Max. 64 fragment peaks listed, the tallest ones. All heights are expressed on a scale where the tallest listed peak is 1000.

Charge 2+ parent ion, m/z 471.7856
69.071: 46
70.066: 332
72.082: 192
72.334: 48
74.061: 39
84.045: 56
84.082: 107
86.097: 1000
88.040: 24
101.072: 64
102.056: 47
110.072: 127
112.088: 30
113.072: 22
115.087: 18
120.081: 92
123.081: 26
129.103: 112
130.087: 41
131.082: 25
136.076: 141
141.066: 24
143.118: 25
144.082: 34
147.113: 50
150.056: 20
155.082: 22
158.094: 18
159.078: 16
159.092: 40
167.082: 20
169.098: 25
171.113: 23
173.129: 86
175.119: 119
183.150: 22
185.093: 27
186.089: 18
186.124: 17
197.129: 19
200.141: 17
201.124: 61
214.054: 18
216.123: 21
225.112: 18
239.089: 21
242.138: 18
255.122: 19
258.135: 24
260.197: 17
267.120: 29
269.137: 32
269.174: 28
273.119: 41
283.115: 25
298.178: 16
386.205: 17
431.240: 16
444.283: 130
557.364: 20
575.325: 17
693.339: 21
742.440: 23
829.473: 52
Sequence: ISGQLPSLK, probability 0.99
Chemical formula: C42H75N11O13 | Calculated mass: 941.5546 Da | Error: +2.2 ppm | Matched intensity: 59% | Backbone bonds with an ion: 6 of 8 | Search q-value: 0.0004 | Order not fixed by the main ion series: G3-Q4, P6-S7
Assignments:
imm(P) 70.066
imm(Q-NH3) 84.045
imm(K-NH3) 84.082
imm(L/I) 86.097
imm(Q) 101.072
y1-H2O 129.103
y1-NH3 130.087
y1 147.113
internal-GQ-CO 158.094
internal-PS-H2O 167.082
a2 173.129
internal-PS 185.093
internal-GQ 186.089
b2 201.124
y2 260.197
internal-SGQ 273.119
internal-LPS 298.178
b4 386.205
y4 444.283
y5 557.364
y7 742.440
y8 829.473

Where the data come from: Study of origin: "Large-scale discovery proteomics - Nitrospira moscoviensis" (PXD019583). The sample material stems from Nitrospira moscoviensis. Sample conditions: strain: M-1; genome: NZ_CP011801.1; material: cells; medium: NOB mineral salts medium with nitrite; setting: membrane bioreactor, steady state; extract: membrane protein fraction (DDM solubilised). Proteolytic enzyme: trypsin. MS/MS acquired on Q Exactive.